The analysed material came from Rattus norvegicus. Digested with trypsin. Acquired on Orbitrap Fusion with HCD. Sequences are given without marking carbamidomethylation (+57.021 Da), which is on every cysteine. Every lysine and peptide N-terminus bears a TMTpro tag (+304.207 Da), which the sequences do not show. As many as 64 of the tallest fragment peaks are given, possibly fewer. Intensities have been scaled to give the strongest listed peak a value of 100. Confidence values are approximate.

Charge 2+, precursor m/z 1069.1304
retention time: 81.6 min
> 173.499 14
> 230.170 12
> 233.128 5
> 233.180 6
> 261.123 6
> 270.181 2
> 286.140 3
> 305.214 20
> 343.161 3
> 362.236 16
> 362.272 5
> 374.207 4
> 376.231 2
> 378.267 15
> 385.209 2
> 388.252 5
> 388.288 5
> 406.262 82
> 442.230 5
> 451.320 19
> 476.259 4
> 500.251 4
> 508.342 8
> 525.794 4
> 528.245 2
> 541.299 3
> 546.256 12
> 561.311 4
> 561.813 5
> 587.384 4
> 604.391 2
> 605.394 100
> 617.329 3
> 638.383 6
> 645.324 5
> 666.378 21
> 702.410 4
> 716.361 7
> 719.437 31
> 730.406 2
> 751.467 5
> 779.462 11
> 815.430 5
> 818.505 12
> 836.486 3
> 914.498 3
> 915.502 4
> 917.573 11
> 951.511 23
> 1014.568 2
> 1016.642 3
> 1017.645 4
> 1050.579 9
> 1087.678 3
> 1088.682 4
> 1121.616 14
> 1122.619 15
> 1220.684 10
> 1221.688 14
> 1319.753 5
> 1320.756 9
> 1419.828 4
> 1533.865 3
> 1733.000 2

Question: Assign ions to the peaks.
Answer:
m/z 451.320: y1
m/z 508.342: y2
m/z 605.394: y3
m/z 719.437: y4
m/z 818.505: y5
m/z 917.573: y6
m/z 1016.642: y7
m/z 1087.678: y8
m/z 406.262: b1
m/z 666.378: b3
m/z 779.462: b4
m/z 836.486: b5
m/z 951.511: b6
m/z 1050.579: b7
m/z 1121.616: b8
m/z 1220.684: b9
m/z 1319.753: b10
m/z 587.384: y3-H2O
m/z 702.410: y4-NH3
m/z 378.267: a1
m/z 638.383: a3
m/z 751.467: a4
m/z 233.128: int PY-CO
m/z 261.123: int PY
m/z 270.181: int VAV
m/z 286.140: int LGD
m/z 343.161: int GDVA
m/z 374.207: int PYL
m/z 385.209: int LGDV
m/z 546.256: int PYLGD
m/z 645.324: int PYLGDV
m/z 305.214: intact tag
m/z 1017.645: y7+i
m/z 1088.682: y8+i
m/z 1122.619: b8+i
m/z 1221.688: b9+i

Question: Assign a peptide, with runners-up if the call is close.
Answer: TPYLGDVAVVVNPGK
Estimated confidence: 99%

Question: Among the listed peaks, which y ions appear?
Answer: y1, y2, y3, y4, y5, y6, y7 and y8.